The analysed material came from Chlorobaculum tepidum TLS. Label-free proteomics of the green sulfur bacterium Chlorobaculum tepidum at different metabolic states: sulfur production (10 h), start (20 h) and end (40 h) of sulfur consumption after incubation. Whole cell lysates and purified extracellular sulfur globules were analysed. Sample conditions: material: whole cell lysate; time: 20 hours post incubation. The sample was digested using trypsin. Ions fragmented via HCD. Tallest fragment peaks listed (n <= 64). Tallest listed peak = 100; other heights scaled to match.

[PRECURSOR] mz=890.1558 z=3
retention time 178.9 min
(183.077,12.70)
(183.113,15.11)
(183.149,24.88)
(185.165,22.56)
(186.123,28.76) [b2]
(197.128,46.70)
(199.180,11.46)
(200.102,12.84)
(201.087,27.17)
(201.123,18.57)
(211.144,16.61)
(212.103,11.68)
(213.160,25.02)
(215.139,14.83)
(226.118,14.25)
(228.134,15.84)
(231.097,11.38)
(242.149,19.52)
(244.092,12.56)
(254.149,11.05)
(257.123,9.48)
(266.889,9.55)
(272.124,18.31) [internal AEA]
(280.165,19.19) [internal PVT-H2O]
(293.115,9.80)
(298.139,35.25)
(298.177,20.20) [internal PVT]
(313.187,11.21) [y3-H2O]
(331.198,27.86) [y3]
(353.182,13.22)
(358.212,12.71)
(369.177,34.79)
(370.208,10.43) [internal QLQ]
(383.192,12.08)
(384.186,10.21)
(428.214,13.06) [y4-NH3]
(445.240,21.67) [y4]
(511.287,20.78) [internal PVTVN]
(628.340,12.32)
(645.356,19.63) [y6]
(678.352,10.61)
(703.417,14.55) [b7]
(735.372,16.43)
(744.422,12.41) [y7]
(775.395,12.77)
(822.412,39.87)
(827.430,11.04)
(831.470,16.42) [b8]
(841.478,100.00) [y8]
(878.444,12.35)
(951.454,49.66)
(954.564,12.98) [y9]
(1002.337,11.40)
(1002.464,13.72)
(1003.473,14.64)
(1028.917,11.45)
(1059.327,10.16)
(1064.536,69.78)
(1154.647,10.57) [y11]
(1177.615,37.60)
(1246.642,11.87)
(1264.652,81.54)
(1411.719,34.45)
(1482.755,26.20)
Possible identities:
  GKISAFVQLQLEEAEALPVTVNPSK (confidence 90%)
PTMs: none; Elemental formula: C120H198N30O38; Calculated mass: 2667.4483 Da; Precursor error: -1.0 ppm; Explained intensity: 28%; Bond coverage: 10 of 24; Observed mass: 2667.446 Da; Order taken from the database: G1-K2, I3-V7, L9-A14, E15-A16, T20-V21, P23-K25